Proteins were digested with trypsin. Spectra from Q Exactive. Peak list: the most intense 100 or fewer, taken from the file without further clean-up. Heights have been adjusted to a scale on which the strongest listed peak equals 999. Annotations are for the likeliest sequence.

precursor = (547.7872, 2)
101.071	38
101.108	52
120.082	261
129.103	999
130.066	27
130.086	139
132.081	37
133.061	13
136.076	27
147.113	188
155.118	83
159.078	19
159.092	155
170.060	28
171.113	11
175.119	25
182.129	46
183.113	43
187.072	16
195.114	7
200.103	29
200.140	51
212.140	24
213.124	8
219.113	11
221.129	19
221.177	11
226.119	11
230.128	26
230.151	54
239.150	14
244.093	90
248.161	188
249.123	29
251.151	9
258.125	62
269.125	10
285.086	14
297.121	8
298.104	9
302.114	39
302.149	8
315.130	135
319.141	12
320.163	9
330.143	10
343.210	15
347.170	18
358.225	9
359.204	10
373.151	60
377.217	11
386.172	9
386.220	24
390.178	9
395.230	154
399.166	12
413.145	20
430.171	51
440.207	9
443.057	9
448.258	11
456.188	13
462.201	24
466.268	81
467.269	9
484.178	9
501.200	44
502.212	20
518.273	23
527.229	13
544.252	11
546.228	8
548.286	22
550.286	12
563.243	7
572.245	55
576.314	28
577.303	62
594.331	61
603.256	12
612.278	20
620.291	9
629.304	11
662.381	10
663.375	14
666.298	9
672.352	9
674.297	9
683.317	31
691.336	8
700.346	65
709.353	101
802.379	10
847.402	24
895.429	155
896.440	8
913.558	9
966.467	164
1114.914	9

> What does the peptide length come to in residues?
9 residues long.

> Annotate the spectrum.
101.071 is immonium Q; 101.108 is a1; 120.082 is immonium F; 129.103 is y1-H2O; 130.086 is y1-NH3; 147.113 is y1; 159.092 is immonium W; 182.129 is b2-H2O; 183.113 is b2-NH3; 200.103 is internal QA; 200.140 is b2; 219.113 is internal AF; 221.129 is internal FT-CO; 230.128 is internal AW-CO; 230.151 is y2-H2O; 244.093 is internal DQ; 248.161 is y2; 249.123 is internal FT; 258.125 is internal AW; 302.114 is internal WD; 302.149 is internal AFT-H2O; 315.130 is internal DQA; 320.163 is internal AFT; 347.170 is internal QAF; 358.225 is a3; 373.151 is internal AWD; 377.217 is y3-H2O; 386.220 is b3; 395.230 is y3; 430.171 is internal WDQ; 448.258 is y4-H2O; 462.201 is internal DQAF; 466.268 is y4; 467.269 is y4 isotope; 576.314 is y5-H2O; 577.303 is y5-NH3; 594.331 is y5; 612.278 is b5-NH3; 629.304 is b5; 672.352 is a6; 683.317 is b6-NH3; 691.336 is y6-H2O; 700.346 is b6; 709.353 is y6; 847.402 is b7; 895.429 is y7; 896.440 is y7 isotope; 966.467 is y8

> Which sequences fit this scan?
KAWDQAFTK
Confidence in the match: 0.99

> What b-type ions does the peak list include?
b2, b3, b5, b6 and b7.

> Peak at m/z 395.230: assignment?
The ion observed at m/z 395.230 is y3. It represents the last 3 residues (FTK), charge 1+.